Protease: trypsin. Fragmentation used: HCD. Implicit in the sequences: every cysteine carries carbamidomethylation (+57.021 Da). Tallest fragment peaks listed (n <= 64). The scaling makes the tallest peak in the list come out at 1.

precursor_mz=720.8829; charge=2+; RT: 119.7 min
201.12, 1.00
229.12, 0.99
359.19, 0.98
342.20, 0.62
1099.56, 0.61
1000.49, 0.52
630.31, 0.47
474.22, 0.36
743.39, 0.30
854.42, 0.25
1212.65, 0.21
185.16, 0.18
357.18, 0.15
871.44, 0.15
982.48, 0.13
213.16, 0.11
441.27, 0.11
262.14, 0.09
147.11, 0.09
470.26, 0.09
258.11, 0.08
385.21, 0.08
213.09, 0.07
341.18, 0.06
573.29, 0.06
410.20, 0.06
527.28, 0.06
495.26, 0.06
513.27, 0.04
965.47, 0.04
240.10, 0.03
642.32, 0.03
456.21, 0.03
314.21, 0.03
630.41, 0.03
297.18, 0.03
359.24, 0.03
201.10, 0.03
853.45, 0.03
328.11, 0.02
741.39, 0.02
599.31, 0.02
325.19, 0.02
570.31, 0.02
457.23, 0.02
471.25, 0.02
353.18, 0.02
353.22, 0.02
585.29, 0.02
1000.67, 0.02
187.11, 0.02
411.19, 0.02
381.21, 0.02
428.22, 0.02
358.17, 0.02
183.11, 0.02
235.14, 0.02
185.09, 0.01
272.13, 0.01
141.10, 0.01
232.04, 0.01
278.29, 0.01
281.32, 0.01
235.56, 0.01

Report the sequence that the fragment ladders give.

The neutral mass calculated from the precursor m/z 720.8829 and charge 2+ is 1439.751 Da.

y ions in order from the C-terminus, measured from water plus a proton (19.018):
y1 147.11: +128.09 = K
y2 262.14: +115.03 = D
y3 359.19: +97.05 = P
y4 474.22: +115.03 = D
y5 573.29: +99.07 = V
y6 630.31: +57.02 = G
y7 743.39: +113.08 = L/I
y8 871.44: +128.05 = Q
y9 1000.49: +129.05 = E
y10 1099.56: +99.07 = V
y11 1212.65: +113.09 = L/I
From the last y ion to the intact peptide (MH+): 228.11 = maybe D + L/I, or E + V, or M + P; order not shown

b ladder from the N-terminus, baseline proton = 1.007:
b2 229.12: +228.11 = maybe D + L/I, or E + V, or M + P; order not shown
b3 342.20: +113.08 = L/I
b4 441.27: +99.07 = V
b5 570.31: +129.04 = E

Putting the steps together: [228.11]LVEQLGVDPDK. This is not a full sequence. Mass does not tell L from I, so L stands for either.

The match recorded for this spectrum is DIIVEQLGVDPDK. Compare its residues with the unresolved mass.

The gap of 228.11 is DI, calculated 228.111.
Peptide mass: 1439.751 Da (calculated).

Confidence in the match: 99%
Identified fragments:
* 147.11 = y1
* 262.14 = y2
* 359.19 = y3
* 474.22 = y4
* 573.29 = y5
* 630.31 = y6
* 743.39 = y7
* 871.44 = y8
* 1000.49 = y9
* 1099.56 = y10
* 1212.65 = y11
* 229.12 = b2
* 342.20 = b3
* 441.27 = b4
* 570.31 = b5
* 341.18 = y3-H2O
* 456.21 = y4-H2O
* 853.45 = y8-H2O
* 854.42 = y8-NH3
* 982.48 = y9-H2O
* 201.12 = a2
* 314.21 = a3
* 185.09 = internal-DP-CO
* 185.16 = internal-IV-CO
* 213.09 = internal-DP
* 213.16 = internal-IV
* 240.10 = internal-EQ-H2O
* 258.11 = internal-EQ
* 272.13 = internal-GVD
* 328.11 = internal-DPD
* 357.18 = internal-VEQ
* 385.21 = internal-LGVD
* 428.22 = internal-EQLG
* 470.26 = internal-IVEQ